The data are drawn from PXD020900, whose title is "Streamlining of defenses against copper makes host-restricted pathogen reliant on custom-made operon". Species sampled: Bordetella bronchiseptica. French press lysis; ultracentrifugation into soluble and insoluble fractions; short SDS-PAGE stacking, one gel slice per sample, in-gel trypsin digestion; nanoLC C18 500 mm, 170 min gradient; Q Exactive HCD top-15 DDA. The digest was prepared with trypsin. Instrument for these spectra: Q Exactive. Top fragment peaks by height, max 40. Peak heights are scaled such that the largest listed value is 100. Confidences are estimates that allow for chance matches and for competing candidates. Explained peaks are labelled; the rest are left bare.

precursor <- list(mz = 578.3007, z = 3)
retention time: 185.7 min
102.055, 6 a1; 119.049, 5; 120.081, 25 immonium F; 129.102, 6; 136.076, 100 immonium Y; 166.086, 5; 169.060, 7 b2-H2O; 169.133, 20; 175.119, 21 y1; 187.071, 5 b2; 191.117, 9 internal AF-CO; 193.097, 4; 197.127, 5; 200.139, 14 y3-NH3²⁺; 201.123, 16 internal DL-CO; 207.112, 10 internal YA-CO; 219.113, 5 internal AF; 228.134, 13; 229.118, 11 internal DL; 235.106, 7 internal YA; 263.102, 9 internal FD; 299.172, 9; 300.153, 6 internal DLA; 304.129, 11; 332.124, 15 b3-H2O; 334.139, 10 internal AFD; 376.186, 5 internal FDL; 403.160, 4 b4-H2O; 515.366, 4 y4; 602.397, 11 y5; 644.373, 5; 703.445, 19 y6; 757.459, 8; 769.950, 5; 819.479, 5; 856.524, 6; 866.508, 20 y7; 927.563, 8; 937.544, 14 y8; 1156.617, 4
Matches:
#1 EGYAFDLAYTSVLKR (99%)
PTMs: none
Error: -1.7 ppm
Matched intensity: 75%
Taxon: Bordetella bronchiseptica
Measured neutral mass: 1731.880 Da